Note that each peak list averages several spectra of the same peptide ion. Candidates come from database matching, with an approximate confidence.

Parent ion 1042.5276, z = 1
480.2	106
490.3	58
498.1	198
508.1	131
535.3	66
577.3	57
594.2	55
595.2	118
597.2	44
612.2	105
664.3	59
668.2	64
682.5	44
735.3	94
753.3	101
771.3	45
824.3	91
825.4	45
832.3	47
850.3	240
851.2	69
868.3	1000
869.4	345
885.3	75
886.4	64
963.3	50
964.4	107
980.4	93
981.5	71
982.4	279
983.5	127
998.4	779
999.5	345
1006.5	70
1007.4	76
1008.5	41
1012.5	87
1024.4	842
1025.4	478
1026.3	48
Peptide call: TVAVHSSADR
Certainty: very strong
Modifications: none
Chemical formula: C42H71N15O16
Theoretical neutral mass: 1041.5203 Da
Bonds covered: 3 of 9
Source protein: Biotin carboxylase (accC, P24182)
Species: Escherichia coli
Fragment matches:
- 508.1: b5
- 595.2: b6
- 868.3: b9
- 824.3: y8-H2O
- 735.3: b8-H2O
- 850.3: b9-H2O
- 480.2: a5
- 753.3: b8 or y7-H2O
- 1024.4: precursor-H2O
- 825.4: y8-H2O M+1
- 851.2: b9-H2O M+1
- 869.4: b9 M+1

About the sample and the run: The biological source of the sample is Escherichia coli. These are CID spectra. Fragment tolerance: 0.5 m/z.